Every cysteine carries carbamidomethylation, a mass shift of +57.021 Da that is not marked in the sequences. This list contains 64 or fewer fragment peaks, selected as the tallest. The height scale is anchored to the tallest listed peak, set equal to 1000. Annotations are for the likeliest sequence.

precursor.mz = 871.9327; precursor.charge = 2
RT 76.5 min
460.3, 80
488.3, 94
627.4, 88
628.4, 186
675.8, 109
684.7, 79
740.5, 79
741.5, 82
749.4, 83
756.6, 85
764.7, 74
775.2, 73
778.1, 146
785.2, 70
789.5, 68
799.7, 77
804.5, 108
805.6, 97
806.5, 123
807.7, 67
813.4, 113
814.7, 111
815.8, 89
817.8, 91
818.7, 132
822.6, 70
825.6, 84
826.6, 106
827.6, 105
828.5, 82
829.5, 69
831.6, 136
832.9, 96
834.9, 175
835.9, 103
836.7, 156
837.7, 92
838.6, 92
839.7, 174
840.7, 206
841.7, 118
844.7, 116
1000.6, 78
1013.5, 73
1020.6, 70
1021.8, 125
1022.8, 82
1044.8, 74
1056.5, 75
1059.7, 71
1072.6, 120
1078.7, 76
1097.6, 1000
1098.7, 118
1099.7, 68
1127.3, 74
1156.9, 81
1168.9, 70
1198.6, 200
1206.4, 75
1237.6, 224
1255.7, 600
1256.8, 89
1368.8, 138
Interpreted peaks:
y5: 627.4
y6: 741.5
y8: 1000.6
y9: 1097.6
y10: 1198.6
y11: 1255.7
y12: 1368.8
y15++: 822.6
b5: 488.3
y11-H2O: 1237.6
a5: 460.3
b7-H2O or y11++: 628.4
y11 M+1: 1256.8
Best candidate: VAGFIGTPQMNFFDAK
Probability: 99%
Modified residues: none
Molecular formula: C81H119N19O22S
Monoisotopic mass: 1741.8498 Da
Precursor mass error: +0.6 ppm
Neutral mass: 1741.851 Da

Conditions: Experimental condition: organism: Mus musculus gut microbiota; material: stool; treatment: 15N-labelled diet; mixture: labelled sample plus unlabelled day 0 reference. Digestion: trypsin. Instrument and fragmentation method: LTQ Orbitrap Elite, CID. The fragment scans are low resolution (about ±0.5 m/z).